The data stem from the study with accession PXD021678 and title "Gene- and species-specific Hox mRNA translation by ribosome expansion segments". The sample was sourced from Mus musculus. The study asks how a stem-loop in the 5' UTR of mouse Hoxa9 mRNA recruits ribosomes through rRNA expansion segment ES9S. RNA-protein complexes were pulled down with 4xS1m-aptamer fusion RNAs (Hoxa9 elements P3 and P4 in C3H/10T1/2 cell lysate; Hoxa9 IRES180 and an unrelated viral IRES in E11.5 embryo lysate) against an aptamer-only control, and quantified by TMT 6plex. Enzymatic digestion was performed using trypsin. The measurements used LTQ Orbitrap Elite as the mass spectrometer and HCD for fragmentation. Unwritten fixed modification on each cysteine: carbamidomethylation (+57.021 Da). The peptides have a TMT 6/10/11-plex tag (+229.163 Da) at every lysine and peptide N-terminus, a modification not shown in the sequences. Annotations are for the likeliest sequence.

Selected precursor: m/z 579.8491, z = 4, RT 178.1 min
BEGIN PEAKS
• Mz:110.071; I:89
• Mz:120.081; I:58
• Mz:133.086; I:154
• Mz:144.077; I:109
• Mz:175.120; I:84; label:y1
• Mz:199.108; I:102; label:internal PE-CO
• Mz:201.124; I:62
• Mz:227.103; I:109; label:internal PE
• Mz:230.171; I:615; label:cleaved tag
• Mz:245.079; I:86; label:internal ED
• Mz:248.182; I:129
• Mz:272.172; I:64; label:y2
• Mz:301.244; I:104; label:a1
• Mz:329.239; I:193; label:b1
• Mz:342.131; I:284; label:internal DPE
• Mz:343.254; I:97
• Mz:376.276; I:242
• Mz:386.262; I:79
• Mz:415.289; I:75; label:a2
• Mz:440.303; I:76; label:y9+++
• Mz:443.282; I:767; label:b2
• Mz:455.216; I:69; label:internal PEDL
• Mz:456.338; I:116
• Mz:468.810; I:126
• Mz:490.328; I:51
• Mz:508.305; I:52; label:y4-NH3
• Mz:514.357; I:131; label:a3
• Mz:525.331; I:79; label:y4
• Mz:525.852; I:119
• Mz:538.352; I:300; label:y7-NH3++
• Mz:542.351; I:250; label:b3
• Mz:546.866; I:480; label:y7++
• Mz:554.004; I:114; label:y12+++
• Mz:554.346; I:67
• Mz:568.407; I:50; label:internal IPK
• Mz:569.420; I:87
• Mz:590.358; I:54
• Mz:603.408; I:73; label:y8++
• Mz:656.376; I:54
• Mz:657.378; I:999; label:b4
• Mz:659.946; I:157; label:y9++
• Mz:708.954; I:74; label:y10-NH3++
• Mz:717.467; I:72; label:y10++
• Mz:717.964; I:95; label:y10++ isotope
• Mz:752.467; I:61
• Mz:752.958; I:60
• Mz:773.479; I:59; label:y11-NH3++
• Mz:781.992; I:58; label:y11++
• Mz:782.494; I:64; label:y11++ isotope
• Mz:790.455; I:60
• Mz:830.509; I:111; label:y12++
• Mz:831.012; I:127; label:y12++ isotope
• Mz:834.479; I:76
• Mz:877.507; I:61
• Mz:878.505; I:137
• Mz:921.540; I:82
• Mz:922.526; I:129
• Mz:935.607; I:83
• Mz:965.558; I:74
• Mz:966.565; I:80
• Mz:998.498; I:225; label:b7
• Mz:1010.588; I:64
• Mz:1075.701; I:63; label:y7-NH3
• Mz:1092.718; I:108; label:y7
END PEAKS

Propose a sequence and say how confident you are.
VNVDPEDLIPKLPRPR, probability 0.99

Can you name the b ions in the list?
b1, b2, b3, b4 and b7.

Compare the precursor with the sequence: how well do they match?
A theoretical m/z of 579.8506 puts the error at -2.5 ppm.